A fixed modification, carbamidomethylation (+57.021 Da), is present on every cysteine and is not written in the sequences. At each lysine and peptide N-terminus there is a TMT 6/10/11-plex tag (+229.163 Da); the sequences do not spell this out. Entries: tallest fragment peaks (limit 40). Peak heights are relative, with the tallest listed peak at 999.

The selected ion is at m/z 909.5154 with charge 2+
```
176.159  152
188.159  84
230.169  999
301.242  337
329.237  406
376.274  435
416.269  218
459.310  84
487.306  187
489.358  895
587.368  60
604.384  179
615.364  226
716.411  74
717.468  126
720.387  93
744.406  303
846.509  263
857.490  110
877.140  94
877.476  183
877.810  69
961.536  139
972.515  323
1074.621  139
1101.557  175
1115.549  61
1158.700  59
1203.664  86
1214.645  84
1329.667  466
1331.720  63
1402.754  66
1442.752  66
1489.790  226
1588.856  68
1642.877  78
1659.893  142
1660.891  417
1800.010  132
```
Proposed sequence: VSAQELDELDLK
Estimated confidence: firm
Share of listed intensity explained: 81%
Bond coverage: 11 of 11
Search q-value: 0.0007
Protein: Uncharacterized protein (NEMVEDRAFT_v1g233305, A7SK16)
Protein positions: 235-246
Organism: Nematostella vectensis
Observed mass: 1817.016 Da
Peptide ends: one end was not made by the enzyme
Fragment annotation: 230.169 -> tag ion, 301.242 -> a1, 329.237 -> b1, 376.274 -> y1, 416.269 -> b2, 459.310 -> a3, 487.306 -> b3, 489.358 -> y2, 587.368 -> a4, 604.384 -> y3, 615.364 -> b4, 716.411 -> a5, 717.468 -> y4, 744.406 -> b5, 846.509 -> y5, 857.490 -> b6, 961.536 -> y6, 972.515 -> b7, 1074.621 -> y7, 1101.557 -> b8, 1203.664 -> y8, 1214.645 -> b9, 1329.667 -> b10, 1331.720 -> y9, 1402.754 -> y10, 1442.752 -> b11, 1489.790 -> y11

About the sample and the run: Species: Nematostella vectensis. Peptides were generated by digestion with trypsin. The mass spectrometer was Q Exactive.